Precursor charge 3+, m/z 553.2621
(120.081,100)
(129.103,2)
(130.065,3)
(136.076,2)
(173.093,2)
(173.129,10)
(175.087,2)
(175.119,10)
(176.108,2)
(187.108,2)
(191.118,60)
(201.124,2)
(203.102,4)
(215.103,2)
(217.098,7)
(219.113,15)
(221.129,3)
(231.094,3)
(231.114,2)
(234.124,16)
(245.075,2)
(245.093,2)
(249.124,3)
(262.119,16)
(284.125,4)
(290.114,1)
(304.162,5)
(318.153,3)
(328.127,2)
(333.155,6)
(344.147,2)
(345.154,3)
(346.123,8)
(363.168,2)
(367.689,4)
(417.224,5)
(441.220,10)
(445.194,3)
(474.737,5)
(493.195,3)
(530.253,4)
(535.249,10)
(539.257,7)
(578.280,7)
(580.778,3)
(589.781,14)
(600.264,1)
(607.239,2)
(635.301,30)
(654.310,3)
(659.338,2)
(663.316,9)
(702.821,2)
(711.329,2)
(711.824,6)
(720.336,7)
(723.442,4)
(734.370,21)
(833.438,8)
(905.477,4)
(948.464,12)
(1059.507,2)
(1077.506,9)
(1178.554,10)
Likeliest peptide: AFNFTEDVVGHHER
How sure: near certain, 99%
Also possible: none close
Mods: none
Elemental formula: C73H104N22O23
Theoretical neutral mass: 1656.7645 Da
Intensity explained: 86%
Backbone bonds with an ion: 12 of 13
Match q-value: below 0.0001
Protein match: Type VI secretion protein (MXAN_4808, Q1D304)
Residues: 260-273
Protein's organism: Myxococcus xanthus
Order not shown by the fragments: A1-F2
Annotated peaks: F immonium = 120.081, y1 = 175.119, internal DV-CO = 187.108, a2 = 191.118, internal DV = 215.103, b2 = 219.113, internal FT-CO = 221.129, internal FT-H2O = 231.114, internal FN-CO = 234.124, internal ED = 245.075, internal FT = 249.124, internal FN = 262.119, y2 = 304.162, y5++ = 318.153, b3 = 333.155, internal EDV = 344.147, internal NFT-H2O = 345.154, internal TED = 346.123, internal NFT = 363.168, y6++ = 367.689, y7++ = 417.224, y3 = 441.220, internal TEDV = 445.194, y8++ = 474.737, internal FTED = 493.195, y9-H2O++ = 530.253, y9++ = 539.257, y4 = 578.280, y10-H2O++ = 580.778, y10++ = 589.781, y5 = 635.301, y11-H2O++ = 654.310, y11++ = 663.316, y12-H2O++ = 711.329, y12-NH3++ = 711.824, y12++ = 720.336, y6 = 734.370, y7 = 833.438, y8 = 948.464, y9-H2O = 1059.507, y9 = 1077.506, y10 = 1178.554

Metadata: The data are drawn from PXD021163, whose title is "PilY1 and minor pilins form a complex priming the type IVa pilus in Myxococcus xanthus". The sample is from Myxococcus xanthus DK 1622. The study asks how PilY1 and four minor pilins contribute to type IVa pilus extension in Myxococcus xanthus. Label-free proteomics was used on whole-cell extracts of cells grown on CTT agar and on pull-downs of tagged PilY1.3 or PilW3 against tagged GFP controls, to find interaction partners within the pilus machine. Sample conditions: strain: DK1622 derivative. Digestion enzyme: trypsin. For these measurements the instrument was Q Exactive.